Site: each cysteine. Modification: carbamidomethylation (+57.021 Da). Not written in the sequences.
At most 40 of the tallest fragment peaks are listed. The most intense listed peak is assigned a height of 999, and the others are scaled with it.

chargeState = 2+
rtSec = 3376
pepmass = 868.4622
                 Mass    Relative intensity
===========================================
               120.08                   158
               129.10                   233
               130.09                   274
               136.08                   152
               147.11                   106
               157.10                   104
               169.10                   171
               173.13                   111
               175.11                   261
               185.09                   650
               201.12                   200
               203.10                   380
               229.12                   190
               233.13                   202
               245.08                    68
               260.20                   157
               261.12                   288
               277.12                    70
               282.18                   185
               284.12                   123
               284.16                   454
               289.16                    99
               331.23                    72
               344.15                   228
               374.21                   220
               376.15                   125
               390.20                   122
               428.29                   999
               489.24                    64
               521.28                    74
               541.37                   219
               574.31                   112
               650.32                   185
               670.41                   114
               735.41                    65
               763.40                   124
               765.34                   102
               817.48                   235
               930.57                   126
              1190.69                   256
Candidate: TTVEDPYLFELPALK
Match confidence: very strong, 99%
Competing matches: none found
Modifications: none | Chemical formula: C82H126N16O25 | Monoisotopic mass: 1734.9080 Da | Precursor mass error: +1.1 ppm | Explained intensity: 93%
Interpreted peaks:
147.11	y1
260.20	y2
331.23	y3
428.29	y4
541.37	y5
670.41	y6
817.48	y7
930.57	y8
1190.69	y10
203.10	b2
129.10	y1-H2O
130.09	y1-NH3
185.09	b2-H2O
284.16	b3-H2O
175.11	a2
169.10	int PA
173.13	int TV-CO
201.12	int TV
229.12	int VE
233.13	int PY-CO
245.08	int ED
261.12	int PY
277.12	int FE
282.18	int LPA
344.15	int VED
374.21	int PYL
376.15	int DPY
390.20	int LFE
489.24	int DPYL
521.28	int PYLF
650.32	int PYLFE
763.40	int PYLFEL
120.08	immonium F
136.08	immonium Y

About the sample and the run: The sample originates from Homo sapiens. Fragmentation was done with HCD.